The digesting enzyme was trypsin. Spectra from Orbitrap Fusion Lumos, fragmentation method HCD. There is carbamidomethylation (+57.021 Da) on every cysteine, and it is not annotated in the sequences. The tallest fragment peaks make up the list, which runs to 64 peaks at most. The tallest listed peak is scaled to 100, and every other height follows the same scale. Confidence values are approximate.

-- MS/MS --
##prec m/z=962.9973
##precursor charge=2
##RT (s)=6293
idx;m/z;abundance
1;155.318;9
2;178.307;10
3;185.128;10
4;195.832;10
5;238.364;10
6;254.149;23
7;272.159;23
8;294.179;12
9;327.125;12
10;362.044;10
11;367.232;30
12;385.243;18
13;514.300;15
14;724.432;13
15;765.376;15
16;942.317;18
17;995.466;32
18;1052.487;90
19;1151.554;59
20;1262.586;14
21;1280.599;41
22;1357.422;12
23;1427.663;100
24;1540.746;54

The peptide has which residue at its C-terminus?
K, lysine.

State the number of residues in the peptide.
Residues: 17.

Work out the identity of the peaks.
| m/z | ion |
|---|---|
| 185.13 | b2 |
| 254.15 | b3-H2O |
| 272.16 | b3 |
| 294.18 | y2 |
| 367.23 | b4-H2O |
| 385.24 | b4 |
| 765.38 | y6 |
| 995.47 | y8 |
| 1052.49 | y9 |
| 1151.55 | y10 |
| 1262.59 | y11-H2O |
| 1280.60 | y11 |
| 1427.66 | y12 |
| 1540.75 | y13 |

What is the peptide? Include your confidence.
ALSILFEVGTEENLDFK
Confidence: 0.99

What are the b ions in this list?
b2, b3 and b4.

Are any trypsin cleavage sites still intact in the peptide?
There are none.